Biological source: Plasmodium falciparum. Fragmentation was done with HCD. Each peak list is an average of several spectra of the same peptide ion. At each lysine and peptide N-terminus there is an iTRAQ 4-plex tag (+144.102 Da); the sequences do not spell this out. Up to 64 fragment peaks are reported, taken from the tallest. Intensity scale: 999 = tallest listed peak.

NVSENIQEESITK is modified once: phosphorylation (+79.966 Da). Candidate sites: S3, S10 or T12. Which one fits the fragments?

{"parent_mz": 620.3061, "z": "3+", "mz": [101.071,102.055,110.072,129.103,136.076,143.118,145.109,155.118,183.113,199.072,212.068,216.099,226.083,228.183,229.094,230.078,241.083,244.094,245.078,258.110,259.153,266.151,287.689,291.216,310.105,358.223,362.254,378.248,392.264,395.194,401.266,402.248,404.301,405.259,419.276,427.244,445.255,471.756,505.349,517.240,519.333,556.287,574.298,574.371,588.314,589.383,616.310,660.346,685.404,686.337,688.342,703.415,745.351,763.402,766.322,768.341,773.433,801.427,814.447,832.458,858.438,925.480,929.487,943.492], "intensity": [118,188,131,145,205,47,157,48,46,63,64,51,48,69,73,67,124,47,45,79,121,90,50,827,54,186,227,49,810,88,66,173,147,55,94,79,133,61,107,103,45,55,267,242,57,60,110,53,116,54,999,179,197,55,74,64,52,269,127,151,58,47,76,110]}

The evidence from y2 at 392.264 and y3 at 505.349 fits S10 and not T12. A modification at S10 accounts for b4 at 574.298, b5 at 688.342 and b6 at 801.427, whereas one at S3 does not. Result: site S10, NVSENIQEES[+79.9663]ITK.

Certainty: 99%
Assigned peaks: 291.22 [y1 +K], 392.26 [y2 +T], 505.35 [y3 +I], 259.15 [b1 +N], 358.22 [b2 +V], 445.26 [b3 +S], 574.30 [b4 +E], 688.34 [b5 +N], 801.43 [b6 +I], 929.49 [b7 +Q], 574.37 [y4-H3PO4], 287.69 [y4-H3PO4 2+], 703.42 [y5-H3PO4], 832.46 [y6-H3PO4], 427.24 [b3-H2O], 556.29 [b4-H2O], 660.35 [a5], 773.43 [a6], 216.10 [int(EN-CO)], 226.08 [int(EN-H2O)], 244.09 [int(EN)], 258.11 [int(QE)], 101.07 [immonium Q], 102.06 [immonium E], 145.11 [whole tag]